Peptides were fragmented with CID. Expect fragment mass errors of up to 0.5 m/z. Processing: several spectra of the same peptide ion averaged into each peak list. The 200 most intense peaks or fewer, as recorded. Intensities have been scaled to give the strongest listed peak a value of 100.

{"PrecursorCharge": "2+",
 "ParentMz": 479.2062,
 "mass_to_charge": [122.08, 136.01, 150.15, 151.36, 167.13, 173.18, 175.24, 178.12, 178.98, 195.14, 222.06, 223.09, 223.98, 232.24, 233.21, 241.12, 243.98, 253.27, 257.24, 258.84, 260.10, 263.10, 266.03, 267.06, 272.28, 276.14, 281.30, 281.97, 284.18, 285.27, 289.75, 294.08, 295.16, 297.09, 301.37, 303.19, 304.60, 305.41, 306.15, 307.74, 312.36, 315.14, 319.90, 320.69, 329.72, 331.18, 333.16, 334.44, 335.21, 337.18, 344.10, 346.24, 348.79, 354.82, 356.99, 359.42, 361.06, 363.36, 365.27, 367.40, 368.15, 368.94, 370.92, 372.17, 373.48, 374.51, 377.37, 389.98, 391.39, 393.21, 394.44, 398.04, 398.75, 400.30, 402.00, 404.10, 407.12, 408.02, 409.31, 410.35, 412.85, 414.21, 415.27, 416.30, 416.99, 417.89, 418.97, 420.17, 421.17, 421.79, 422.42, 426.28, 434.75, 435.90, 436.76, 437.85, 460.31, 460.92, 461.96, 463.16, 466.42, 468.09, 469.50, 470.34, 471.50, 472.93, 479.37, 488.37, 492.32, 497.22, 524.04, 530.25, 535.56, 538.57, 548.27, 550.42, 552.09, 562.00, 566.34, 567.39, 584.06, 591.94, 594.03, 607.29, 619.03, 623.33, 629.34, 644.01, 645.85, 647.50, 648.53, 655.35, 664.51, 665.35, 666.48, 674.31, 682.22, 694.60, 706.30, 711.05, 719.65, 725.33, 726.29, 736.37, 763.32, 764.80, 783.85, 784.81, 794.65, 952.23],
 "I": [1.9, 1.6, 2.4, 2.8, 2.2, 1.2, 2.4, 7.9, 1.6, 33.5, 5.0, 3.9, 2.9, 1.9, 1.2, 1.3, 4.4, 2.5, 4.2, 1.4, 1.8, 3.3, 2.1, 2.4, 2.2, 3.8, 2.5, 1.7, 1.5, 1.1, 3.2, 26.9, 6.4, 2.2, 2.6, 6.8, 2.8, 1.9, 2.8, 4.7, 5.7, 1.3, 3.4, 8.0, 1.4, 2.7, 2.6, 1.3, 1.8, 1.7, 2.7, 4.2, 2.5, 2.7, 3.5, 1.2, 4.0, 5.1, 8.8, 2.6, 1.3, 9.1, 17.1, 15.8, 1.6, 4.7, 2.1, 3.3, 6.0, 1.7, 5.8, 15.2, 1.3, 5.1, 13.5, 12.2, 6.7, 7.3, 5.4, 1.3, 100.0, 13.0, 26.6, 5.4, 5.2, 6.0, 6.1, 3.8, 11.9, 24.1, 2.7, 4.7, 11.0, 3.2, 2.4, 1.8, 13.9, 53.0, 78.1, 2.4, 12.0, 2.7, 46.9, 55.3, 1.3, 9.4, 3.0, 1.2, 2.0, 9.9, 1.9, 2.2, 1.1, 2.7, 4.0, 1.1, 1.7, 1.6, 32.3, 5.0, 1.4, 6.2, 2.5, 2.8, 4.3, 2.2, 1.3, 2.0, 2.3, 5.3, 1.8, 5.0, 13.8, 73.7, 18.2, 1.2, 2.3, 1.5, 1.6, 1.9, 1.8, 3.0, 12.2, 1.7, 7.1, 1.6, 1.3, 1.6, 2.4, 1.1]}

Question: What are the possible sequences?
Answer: GHVS[Phospho]AGHGR [near certain]

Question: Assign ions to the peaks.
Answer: 167.13 -> a2 | 175.24 -> y1 | 195.14 -> b2 | 276.14 -> b3-H2O | 294.08 -> b3 | 368.94 -> y3 | 402.00 -> y8-H3PO4^2 | 426.28 -> y4 | 460.92 -> b4 | 470.34 -> prec-H2O^2 | 497.22 -> y5 | 566.34 -> y6-H3PO4 | 567.39 -> y6-H3PO4 iso1 | 665.35 -> y7-H3PO4 | 666.48 -> y7-H3PO4 iso1 | 726.29 -> b7 | 763.32 -> y7

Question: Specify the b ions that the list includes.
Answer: b2, b3, b4 and b7.

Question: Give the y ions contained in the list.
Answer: y1, y3, y4, y5 and y7.

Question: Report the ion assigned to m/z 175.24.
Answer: The peak at m/z 175.24 belongs to y1, i.e. the last residue (R), charge 1+.